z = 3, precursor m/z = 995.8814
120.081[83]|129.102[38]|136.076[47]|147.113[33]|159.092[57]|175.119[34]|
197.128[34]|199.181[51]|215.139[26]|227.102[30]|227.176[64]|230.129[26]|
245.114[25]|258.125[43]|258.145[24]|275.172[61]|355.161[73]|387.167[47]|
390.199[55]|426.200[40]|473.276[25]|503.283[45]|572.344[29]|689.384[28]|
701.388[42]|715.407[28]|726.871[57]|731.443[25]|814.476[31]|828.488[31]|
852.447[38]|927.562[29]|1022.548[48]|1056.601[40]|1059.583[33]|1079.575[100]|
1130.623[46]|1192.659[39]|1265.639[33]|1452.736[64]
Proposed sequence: LLEPVYLVEIQAPEQALGGIYSVLN(+0.98)QK (secure, 98%)
Molecular formula: C138H221N31O42 | Mass error: +3.8 ppm | Intensity explained: 63% | Backbone bonds with an ion: 14 of 26 | Precursor neutral mass: 2984.622 Da
Fragment matches: y1-18 at 129.102; immonium Y at 136.076; y1 at 147.113; int. PV at 197.128; a2 at 199.181; int. EP at 227.102; b2 at 227.176; y2-17 at 258.145; y2 at 275.172; int. PEQ at 355.161; y3 at 390.199; int. QAPE at 426.200; int. PVYL at 473.276; y4 at 503.283; int. PVYLV at 572.344; y6 at 689.384; int. PVYLVE at 701.388; b6 at 715.407; b7 at 828.488; y7 at 852.447; b8 at 927.562; y9 at 1022.548; b9 at 1056.601; y10 at 1079.575; y11 at 1192.659

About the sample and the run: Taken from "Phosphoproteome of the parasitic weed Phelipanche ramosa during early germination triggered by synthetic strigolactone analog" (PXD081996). Phenol protein extraction with phosphatase inhibitors, SP3 trypsin digestion, TiO2 phosphopeptide enrichment; nanoLC (PepMap Neo C18, 120 min gradient) on Orbitrap Exploris 240, data-dependent HCD, label-free. Recorded for this sample: organism: Phelipanche ramosa; material: seeds. Digestion protease: trypsin. Recorded with HCD fragmentation (instrument: Orbitrap Exploris 240).